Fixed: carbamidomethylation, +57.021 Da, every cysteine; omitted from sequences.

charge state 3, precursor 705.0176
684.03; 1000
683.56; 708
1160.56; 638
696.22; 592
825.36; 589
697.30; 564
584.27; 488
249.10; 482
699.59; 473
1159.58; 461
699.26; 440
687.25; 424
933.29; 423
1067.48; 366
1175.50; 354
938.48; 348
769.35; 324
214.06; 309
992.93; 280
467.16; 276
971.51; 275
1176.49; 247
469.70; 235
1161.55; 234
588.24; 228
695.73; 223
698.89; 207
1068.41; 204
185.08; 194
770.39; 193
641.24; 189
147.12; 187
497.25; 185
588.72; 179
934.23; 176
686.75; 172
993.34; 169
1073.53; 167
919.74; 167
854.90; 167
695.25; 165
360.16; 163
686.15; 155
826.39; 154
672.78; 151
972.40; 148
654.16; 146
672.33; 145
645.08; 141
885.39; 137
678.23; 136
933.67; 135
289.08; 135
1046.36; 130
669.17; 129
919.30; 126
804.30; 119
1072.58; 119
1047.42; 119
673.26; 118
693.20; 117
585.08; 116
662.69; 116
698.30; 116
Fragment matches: y2 289.08, y3 360.16, y4 497.25, y4++ 249.10, y5 584.27, y6 697.30, y7 825.36, y8 938.48, y9 1067.48, y13++ 769.35, y15++ 854.90, y16++ 919.74, y17++ 992.93, b7 804.30, b8 933.29, b8++ 467.16, b9 1046.36, b10 1175.50, b10++ 588.24, b11++ 645.08, b6-H2O 672.33, p-H2O+++ 699.26, y5 M+1 585.08, y6 M+1 698.30, y9 M+1 1068.41, b10 M+1 1176.49
Proposed peptide: KM[+15.9949]EGDLNEIEIQLSHANR
Assignment confidence: 0.99
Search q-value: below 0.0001; Protein: Myosin-3 (Myh3, P13541); Stretches of unproven order: G4-D5, L6-N7, N17-R18

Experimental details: Species: Mus musculus. The proteins had been digested by trypsin. The instrument in this experiment was Orbitrap Fusion Lumos; ions were fragmented by HCD. Low-resolution MS/MS; allow 0.5 m/z on fragment masses.